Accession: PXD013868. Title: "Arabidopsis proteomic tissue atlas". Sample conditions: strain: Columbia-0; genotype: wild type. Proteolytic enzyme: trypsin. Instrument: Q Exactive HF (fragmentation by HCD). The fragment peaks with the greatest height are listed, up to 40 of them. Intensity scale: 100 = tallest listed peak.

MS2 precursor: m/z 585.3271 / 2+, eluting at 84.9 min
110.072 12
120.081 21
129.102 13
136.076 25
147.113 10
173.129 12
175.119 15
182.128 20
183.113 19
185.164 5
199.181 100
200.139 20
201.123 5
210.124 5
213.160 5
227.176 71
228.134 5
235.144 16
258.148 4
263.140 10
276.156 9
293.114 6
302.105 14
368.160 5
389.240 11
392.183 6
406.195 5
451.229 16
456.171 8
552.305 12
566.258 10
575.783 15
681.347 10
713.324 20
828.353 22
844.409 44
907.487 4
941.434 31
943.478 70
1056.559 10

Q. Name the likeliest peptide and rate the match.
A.
1. LLVYEYLEK 99%

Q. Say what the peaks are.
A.
| m/z | ion |
|---|---|
| 147.113 | y1 |
| 276.156 | y2 |
| 389.240 | y3 |
| 552.305 | y4 |
| 681.347 | y5 |
| 844.409 | y6 |
| 943.478 | y7 |
| 1056.559 | y8 |
| 227.176 | b2 |
| 129.102 | y1-H2O |
| 258.148 | y2-H2O |
| 199.181 | a2 |
| 185.164 | int. LV-CO |
| 213.160 | int. LV |
| 235.144 | int. VY-CO |
| 263.140 | int. VY |
| 293.114 | int. YE |
| 392.183 | int. VYE |
| 406.195 | int. EYL |
| 136.076 | imm(Y) |
Looks chimeric with: QVLDFDFER (2+, m/z 584.79): y1 175.119, b2 228.134, y3 451.229, y4 566.258, y5 713.324, y6 828.353, y7 941.434